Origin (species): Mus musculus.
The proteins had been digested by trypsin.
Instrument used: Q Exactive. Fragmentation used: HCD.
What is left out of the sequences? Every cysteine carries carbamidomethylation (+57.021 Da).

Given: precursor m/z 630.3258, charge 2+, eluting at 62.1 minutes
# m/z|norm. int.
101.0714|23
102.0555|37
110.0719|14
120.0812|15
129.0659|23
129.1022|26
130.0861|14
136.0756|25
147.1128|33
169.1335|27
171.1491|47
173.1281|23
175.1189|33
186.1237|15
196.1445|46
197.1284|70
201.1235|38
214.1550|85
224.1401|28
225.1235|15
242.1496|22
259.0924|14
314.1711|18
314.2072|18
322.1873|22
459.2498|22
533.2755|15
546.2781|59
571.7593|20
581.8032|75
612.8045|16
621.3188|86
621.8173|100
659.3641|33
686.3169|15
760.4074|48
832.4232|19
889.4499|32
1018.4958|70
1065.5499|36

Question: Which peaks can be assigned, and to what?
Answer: 175.1189 = y1+ +R, 322.1873 = y2+ +F, 459.2498 = y3+ +H, 546.2781 = y4+ +S, 659.3641 = y5+ +L, 760.4074 = y6+ +T, 889.4499 = y7+ +E, 1018.4958 = y8+ +E, 242.1496 = b2+ +QI, 224.1401 = b2-H2O+, 225.1235 = b2-NH3+, 101.0714 = a1+, 214.1550 = a2+, 621.3188 = precursor-H2O++, 173.1281 = LS-CO internal, 201.1235 = LS internal, 259.0924 = EE internal, 102.0555 = immonium E, 110.0719 = immonium H, 120.0812 = immonium F, 621.8173 = precursor-H2O++ isotope

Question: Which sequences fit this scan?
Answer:
1. QIEETLSHFR [0.99]

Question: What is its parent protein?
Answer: Hexokinase-1 (Hk1, P17710), residues 525 to 534.

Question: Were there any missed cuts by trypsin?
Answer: It has none.

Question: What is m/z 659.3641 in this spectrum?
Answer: That peak, m/z 659.3641, is y5+: the last 5 residues (LSHFR), charge 1+.

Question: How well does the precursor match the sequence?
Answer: Compared with the calculated m/z (630.3226), the error amounts to +5.1 ppm.